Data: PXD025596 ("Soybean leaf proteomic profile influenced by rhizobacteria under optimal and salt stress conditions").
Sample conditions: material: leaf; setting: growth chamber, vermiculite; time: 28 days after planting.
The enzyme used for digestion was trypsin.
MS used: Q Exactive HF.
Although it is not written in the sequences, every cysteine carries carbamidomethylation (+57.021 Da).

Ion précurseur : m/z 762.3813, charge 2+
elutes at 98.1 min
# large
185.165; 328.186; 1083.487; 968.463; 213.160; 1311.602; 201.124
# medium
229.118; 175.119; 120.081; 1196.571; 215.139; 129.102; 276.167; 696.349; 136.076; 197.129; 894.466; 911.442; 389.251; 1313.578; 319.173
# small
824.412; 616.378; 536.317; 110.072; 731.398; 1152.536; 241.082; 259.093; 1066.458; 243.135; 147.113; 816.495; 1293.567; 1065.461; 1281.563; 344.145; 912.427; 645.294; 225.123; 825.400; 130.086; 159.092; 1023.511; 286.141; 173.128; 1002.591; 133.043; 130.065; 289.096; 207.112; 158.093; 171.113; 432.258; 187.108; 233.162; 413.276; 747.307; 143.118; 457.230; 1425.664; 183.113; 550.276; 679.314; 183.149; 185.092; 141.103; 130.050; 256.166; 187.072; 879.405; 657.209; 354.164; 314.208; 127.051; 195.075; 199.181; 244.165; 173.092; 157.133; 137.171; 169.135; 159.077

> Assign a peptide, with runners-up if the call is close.
VLDINGSECFLTR
Probability: 99%

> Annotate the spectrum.
120.081 F immonium, 133.043 C(cam) immonium, 158.093 y1-NH3, 175.119 y1, 185.165 a2, 197.129 int LT-H2O, 201.124 int LD-CO, 213.160 b2, 215.139 int LT, 229.118 int LD, 276.167 y2, 328.186 b3, 389.251 y3, 536.317 y4, 696.349 y5, 825.400 y6, 912.427 y7, 1066.458 y9-NH3, 1083.487 y9, 1196.571 y10, 1311.602 y11

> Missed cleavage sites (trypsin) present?
Zero missed sites.

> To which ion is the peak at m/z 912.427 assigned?
m/z 912.427 represents y7, namely the last 7 residues (SECFLTR), charge 1+.

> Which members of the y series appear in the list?
y1, y2, y3, y4, y5, y6, y7, y9, y10 and y11.